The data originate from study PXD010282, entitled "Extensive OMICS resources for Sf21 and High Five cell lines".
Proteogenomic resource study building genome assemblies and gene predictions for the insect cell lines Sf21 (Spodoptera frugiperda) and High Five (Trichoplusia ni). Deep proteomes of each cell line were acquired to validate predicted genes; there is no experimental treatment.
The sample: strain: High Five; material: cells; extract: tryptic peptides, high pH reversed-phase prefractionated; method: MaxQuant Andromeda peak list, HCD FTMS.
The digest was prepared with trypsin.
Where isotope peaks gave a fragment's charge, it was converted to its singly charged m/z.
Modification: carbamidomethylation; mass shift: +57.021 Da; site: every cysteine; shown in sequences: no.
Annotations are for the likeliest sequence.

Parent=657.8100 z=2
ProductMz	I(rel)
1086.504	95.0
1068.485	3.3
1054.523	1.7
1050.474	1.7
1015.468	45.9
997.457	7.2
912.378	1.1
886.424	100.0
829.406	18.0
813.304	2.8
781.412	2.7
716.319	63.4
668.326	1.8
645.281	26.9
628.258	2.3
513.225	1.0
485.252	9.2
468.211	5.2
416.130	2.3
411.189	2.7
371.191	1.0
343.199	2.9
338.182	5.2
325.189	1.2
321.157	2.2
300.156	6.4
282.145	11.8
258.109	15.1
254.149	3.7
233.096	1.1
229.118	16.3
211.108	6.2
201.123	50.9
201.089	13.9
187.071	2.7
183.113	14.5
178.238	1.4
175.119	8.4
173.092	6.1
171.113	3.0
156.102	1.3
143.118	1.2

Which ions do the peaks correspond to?
y(1) +R (175.119), y(2) +Y (338.182), y(3) +F (485.252), y(4) +C (645.281), y(5) +A (716.319), y(6) +L (829.406), y(7) +G (886.424), y(8) +E (1015.468), y(9) +A (1086.504), b(2) +EV (229.118), b(3) +A (300.156), y(2)-NH3 (321.157), y(4)-NH3 (628.258), y(8)-H2O (997.457), y(9)-H2O (1068.485), b(2)-H2O (211.108), b(3)-H2O (282.145), b(4)-H2O (411.189), b(5)-H2O (468.211), a(2) (201.123), int VA-CO (143.118), int VA (171.113), int AE-CO (173.092), int EG (187.071), int AE (201.089), int AEG (258.109), int AEGL (371.191)

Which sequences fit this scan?
EVAEGLACFYR (confidence 99%)

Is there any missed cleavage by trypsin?
There are none.